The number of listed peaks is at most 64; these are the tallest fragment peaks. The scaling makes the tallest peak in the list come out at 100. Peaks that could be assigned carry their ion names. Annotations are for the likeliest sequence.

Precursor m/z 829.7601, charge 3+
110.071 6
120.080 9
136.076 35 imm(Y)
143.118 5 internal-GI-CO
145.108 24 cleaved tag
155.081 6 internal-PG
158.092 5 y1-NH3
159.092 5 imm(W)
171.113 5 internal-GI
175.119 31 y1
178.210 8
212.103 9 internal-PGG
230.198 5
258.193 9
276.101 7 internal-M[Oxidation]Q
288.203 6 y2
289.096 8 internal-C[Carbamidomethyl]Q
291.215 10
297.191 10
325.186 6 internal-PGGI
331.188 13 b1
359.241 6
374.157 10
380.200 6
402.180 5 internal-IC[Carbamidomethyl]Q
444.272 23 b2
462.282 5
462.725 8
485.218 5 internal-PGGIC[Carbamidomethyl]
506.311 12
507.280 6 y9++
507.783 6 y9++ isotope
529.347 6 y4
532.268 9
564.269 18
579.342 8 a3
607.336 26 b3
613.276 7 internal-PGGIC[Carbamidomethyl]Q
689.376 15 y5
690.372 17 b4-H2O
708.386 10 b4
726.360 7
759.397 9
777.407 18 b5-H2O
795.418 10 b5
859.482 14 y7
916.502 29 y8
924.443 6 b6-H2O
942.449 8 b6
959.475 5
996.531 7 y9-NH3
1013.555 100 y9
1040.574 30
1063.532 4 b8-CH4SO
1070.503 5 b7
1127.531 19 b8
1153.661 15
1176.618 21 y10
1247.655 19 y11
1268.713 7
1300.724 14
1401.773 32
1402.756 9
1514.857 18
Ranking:
1) [iTRAQ4plex]-WLYTSM[Oxidation]QGIAYPGGIC[Carbamidomethyl]QILR (99%)
Chemical formula: C110[13C]3H175N28[15N]O30S2
Monoisotopic mass: 2486.2572 Da
Share of listed intensity explained: 67%
Bond coverage: 17 of 19
Species: Mus musculus
Order taken from the database: G14-I15, Q17-I18

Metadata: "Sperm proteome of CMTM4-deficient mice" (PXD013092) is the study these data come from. Source species: Mus musculus. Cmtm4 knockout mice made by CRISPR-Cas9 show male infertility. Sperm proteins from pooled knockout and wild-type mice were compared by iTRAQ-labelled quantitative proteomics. Conditions of this sample: material: sperm; itraq mix: Cmtm4 knockout and wild type. The digesting enzyme was trypsin. The peptides were measured on Q Exactive.